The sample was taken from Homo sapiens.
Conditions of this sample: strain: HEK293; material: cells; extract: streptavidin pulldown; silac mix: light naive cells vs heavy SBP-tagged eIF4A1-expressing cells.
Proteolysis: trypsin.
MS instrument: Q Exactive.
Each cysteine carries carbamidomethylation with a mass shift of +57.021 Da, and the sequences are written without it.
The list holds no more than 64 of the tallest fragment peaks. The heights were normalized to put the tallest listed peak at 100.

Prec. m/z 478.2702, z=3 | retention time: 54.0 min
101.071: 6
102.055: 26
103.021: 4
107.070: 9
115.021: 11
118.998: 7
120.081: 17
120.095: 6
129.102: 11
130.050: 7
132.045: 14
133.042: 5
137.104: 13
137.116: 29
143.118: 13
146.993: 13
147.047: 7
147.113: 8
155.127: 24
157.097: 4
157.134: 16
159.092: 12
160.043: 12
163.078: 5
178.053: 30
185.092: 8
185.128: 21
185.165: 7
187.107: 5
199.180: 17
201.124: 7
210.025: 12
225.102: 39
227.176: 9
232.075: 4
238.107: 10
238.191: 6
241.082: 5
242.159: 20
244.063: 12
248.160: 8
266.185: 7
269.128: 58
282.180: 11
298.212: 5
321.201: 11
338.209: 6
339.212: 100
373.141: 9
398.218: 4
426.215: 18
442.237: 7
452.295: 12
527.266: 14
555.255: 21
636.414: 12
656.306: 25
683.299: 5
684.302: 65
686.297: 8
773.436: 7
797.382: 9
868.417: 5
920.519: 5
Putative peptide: R[Label:13C(6)15N(4)]VCEEIAIIPSK[Label:13C(6)15N(2)]
Estimated confidence: 99%
Formula: C49[13C]12H107N11[15N]6O19S
Calculated monoisotopic mass: 1431.7875 Da
Precursor mass error: +0.9 ppm
Backbone bonds with an ion: 10 of 11
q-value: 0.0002
From protein: Small ribosomal subunit protein eS17 (RPS17, P08708)
Protein's organism: Homo sapiens
Neutral mass: 1431.789 Da
Order not shown by the fragments: R1-V2
What each peak is:
101.071: 6 "unassigned"
102.055: 26 "Imm-E"
103.021: 4 "unassigned"
107.070: 9 "unassigned"
115.021: 11 "unassigned"
118.998: 7 "unassigned"
120.081: 17 "unassigned"
120.095: 6 "unassigned"
129.102: 11 "unassigned"
130.050: 7 "unassigned"
132.045: 14 "unassigned"
133.042: 5 "Imm-C(cam)"
137.104: 13 "unassigned"
137.116: 29 "y1-H2O"
143.118: 13 "unassigned"
146.993: 13 "unassigned"
147.047: 7 "unassigned"
147.113: 8 "unassigned"
155.127: 24 "y1"
157.097: 4 "internal-PS-CO"
157.134: 16 "internal-IA-CO"
159.092: 12 "unassigned"
160.043: 12 "unassigned"
163.078: 5 "unassigned"
178.053: 30 "unassigned"
185.092: 8 "internal-PS"
185.128: 21 "internal-IA"
185.165: 7 "unassigned"
187.107: 5 "unassigned"
199.180: 17 "internal-II-CO"
201.124: 7 "unassigned"
210.025: 12 "unassigned"
225.102: 39 "unassigned"
227.176: 9 "internal-II"
232.075: 4 "unassigned"
238.107: 10 "unassigned"
238.191: 6 "a2"
241.082: 5 "unassigned"
242.159: 20 "y2"
244.063: 12 "unassigned"
248.160: 8 "unassigned"
266.185: 7 "b2"
269.128: 58 "b4-H2O++"
282.180: 11 "unassigned"
298.212: 5 "internal-IAI"
321.201: 11 "y3-H2O"
338.209: 6 "unassigned"
339.212: 100 "y3"
373.141: 9 "unassigned"
398.218: 4 "a3"
426.215: 18 "b3"
442.237: 7 "unassigned"
452.295: 12 "y4"
527.266: 14 "a4"
555.255: 21 "b4"
636.414: 12 "y6"
656.306: 25 "a5"
683.299: 5 "unassigned"
684.302: 65 "b5"
686.297: 8 "unassigned"
773.436: 7 "unassigned"
797.382: 9 "b6"
868.417: 5 "b7"
920.519: 5 "unassigned"